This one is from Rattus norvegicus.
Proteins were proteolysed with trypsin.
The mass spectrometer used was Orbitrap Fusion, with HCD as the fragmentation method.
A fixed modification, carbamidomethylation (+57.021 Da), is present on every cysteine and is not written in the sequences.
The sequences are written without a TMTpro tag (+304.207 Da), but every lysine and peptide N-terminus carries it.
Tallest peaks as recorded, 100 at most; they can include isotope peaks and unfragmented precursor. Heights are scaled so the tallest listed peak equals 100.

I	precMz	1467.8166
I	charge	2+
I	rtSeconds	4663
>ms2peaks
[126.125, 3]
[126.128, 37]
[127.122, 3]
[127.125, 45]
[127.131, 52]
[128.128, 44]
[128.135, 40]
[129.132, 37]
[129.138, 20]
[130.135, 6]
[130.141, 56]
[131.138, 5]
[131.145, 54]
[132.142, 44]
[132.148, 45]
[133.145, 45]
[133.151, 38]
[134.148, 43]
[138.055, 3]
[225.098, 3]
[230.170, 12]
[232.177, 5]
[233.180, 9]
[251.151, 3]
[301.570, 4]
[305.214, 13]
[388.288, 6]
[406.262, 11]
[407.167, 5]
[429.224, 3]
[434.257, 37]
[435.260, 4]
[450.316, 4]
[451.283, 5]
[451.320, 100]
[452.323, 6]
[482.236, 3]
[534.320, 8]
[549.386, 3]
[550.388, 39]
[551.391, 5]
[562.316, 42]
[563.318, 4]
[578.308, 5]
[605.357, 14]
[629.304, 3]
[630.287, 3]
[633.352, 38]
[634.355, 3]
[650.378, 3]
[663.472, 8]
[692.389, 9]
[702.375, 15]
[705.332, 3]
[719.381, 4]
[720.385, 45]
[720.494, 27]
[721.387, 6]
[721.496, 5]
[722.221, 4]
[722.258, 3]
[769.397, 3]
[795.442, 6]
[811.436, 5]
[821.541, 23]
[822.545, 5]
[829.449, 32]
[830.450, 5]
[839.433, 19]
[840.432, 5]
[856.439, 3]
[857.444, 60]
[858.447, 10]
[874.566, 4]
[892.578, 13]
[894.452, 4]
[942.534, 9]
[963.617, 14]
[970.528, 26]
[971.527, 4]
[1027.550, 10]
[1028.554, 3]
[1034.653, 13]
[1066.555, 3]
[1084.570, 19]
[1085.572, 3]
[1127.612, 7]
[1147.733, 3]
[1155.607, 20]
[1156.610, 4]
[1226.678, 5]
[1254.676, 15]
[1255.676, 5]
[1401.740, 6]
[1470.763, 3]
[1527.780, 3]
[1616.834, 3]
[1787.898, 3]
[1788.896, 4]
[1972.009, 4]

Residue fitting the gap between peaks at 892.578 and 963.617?
Gap 71.039: alanine (A), residue mass 71.037.

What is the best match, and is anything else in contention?
EQASHLGGAVFSGAGNIAAATGLVK
Estimated probability: 0.99

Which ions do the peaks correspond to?
451.320 -> y1; 857.444 -> b5; 130.141 -> reporter ion; 131.145 -> reporter ion; 127.131 -> reporter ion; 127.125 -> reporter ion; 133.145 -> reporter ion; 720.385 -> b4; 132.148 -> reporter ion; 132.142 -> reporter ion; 128.128 -> reporter ion; 134.148 -> reporter ion; 562.316 -> b2; 128.135 -> reporter ion; 550.388 -> y2; 133.151 -> reporter ion; 633.352 -> b3; 434.257 -> b1; 126.128 -> reporter ion; 129.132 -> reporter ion; 829.449 -> a5; 720.494 -> y4; 970.528 -> b6; 821.541 -> y5; 1155.607 -> b9; 129.138 -> reporter ion; 839.433 -> b5-H2O; 1084.570 -> b8; 702.375 -> b4-H2O; 1254.676 -> b10; 605.357 -> a3; 963.617 -> y7; 892.578 -> y6; 305.214 -> tag ion; 1034.653 -> y8; 406.262 -> a1; 1027.550 -> b7; 858.447 -> b5 M+1; 942.534 -> a6; 692.389 -> a4; 534.320 -> a2; 663.472 -> y3; 1127.612 -> a9; 1401.740 -> b11; 721.387 -> b4 M+1; 452.323 -> y1 M+1; 130.135 -> reporter ion; 1226.678 -> a10; 721.496 -> y4 M+1; 830.450 -> a5 M+1; 840.432 -> b5-H2O M+1; 822.545 -> y5 M+1; 131.138 -> reporter ion; 551.391 -> y2 M+1; 1255.676 -> b10 M+1; 563.318 -> b2 M+1; 894.452 -> b16++; 1788.896 -> b16 M+1; 971.527 -> b6 M+1; 1156.610 -> b9 M+1; 1972.009 -> b18; 435.260 -> b1 M+1; 874.566 -> y6-H2O; 1147.733 -> y9; 225.098 -> int SH; 1787.898 -> b16; 1616.834 -> b14; 1085.572 -> b8 M+1; 634.355 -> b3 M+1; 126.125 -> reporter ion; 1066.555 -> b8-H2O; 127.122 -> reporter ion; 1470.763 -> b12-H2O; 251.151 -> int HL; 1527.780 -> b13-H2O; 1028.554 -> b7 M+1

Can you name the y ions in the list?
y1, y2, y3, y4, y5, y6, y7, y8 and y9.

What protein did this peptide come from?
Beta-synuclein (Sncb, Q63754), residues 61 to 85.